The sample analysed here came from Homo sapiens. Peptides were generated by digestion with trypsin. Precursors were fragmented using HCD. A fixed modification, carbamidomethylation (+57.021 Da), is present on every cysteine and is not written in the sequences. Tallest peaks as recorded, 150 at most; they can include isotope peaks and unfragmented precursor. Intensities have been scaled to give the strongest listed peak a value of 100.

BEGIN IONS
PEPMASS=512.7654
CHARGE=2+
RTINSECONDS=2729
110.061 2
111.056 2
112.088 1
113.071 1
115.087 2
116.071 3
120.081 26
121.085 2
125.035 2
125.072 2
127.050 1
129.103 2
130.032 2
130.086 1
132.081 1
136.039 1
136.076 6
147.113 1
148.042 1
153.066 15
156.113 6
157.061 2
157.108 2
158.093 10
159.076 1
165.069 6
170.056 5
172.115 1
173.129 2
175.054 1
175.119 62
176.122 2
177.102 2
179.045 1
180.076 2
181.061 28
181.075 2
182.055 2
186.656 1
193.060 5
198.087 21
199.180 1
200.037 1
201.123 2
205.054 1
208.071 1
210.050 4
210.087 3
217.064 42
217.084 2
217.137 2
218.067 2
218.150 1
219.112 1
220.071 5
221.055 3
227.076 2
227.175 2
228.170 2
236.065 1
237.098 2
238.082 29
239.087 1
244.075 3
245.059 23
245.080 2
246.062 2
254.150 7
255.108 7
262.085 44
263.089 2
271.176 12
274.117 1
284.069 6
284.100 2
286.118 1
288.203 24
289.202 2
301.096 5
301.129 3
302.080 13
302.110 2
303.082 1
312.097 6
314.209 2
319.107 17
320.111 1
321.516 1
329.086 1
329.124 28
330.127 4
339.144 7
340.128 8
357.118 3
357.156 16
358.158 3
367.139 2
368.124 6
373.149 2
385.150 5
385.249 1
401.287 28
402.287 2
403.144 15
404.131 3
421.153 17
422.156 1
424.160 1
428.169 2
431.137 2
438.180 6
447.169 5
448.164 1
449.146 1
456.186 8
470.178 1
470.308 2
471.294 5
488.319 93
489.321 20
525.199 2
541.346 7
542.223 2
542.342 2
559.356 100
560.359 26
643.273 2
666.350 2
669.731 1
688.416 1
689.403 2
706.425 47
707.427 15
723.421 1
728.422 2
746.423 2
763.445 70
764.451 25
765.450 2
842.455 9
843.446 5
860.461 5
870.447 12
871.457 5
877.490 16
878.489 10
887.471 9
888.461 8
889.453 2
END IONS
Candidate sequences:
1. M[Oxidation]NGFASLLR | very high, 99%
Elemental formula: C44H73N13O13S; Explained intensity: 63%; Protein match: Collectin-10 (COLEC10, Q9Y6Z7); Location: 1-9; Observed mass: 1023.516 Da
Fragment ions: 175.119 is y1, 288.203 is y2, 401.287 is y3, 488.319 is y4, 559.356 is y5, 706.425 is y6, 763.445 is y7, 877.490 is y8, 262.085 is b2, 319.107 is b3, 157.108 is y1-18, 158.093 is y1-17, 271.176 is y2-17, 470.308 is y4-18, 471.294 is y4-17, 541.346 is y5-18, 688.416 is y6-18, 689.403 is y6-17, 746.423 is y7-17, 860.461 is y8-17, 198.087 is b2-64, 244.075 is b2-18, 245.059 is b2-17, 255.108 is b3-64, 301.096 is b3-18, 302.080 is b3-17, 448.164 is b4-18, 449.146 is b4-17, 159.076 is int(AS), 173.129 is int(SL-28), 199.180 is int(LL-28), 201.123 is int(SL), 219.112 is int(FA), 227.175 is int(LL), 314.209 is int(SLL), 112.088 is R-17 immonium, 120.081 is F immonium, 121.085 is F immonium 13C, 176.122 is y1 13C, 246.062 is b2-17 13C, 263.089 is b2 13C, 303.082 is b3-17 13C, 320.111 is b3 13C, 402.287 is y3 13C, 489.321 is y4 13C, 560.359 is y5 13C, 707.427 is y6 13C, 764.451 is y7 13C, 765.450 is y7 13C2, 878.489 is y8 13C